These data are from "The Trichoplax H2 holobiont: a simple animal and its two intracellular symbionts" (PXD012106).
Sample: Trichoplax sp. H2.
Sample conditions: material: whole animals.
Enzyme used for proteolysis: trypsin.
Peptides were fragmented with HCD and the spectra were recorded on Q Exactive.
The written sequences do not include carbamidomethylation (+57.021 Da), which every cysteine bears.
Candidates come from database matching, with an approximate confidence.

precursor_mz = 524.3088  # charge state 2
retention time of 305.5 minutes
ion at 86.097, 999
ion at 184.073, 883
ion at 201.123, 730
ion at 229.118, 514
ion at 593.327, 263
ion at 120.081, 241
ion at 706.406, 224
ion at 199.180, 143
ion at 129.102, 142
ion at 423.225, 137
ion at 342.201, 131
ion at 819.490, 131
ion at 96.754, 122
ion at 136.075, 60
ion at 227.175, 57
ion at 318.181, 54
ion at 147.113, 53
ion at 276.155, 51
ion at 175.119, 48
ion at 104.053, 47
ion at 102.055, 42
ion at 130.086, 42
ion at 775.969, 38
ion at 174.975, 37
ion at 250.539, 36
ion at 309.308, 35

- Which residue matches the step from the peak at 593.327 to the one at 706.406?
  Gap: 113.079 | Match: leucine or isoleucine (L/I) | Residue mass: 113.084

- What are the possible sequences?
  DLLIGIFEK [99%]

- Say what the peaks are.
  147.113 [y1]; 276.155 [y2]; 423.225 [y3]; 593.327 [y5]; 706.406 [y6]; 819.490 [y7]; 229.118 [b2]; 342.201 [b3]; 129.102 [y1-H2O]; 130.086 [y1-NH3]; 201.123 [a2]; 199.180 [internal LL-CO]; 227.175 [internal LL]; 318.181 [internal GIF]; 86.097 [imm(L/I)]; 102.055 [imm(E)]; 120.081 [imm(F)]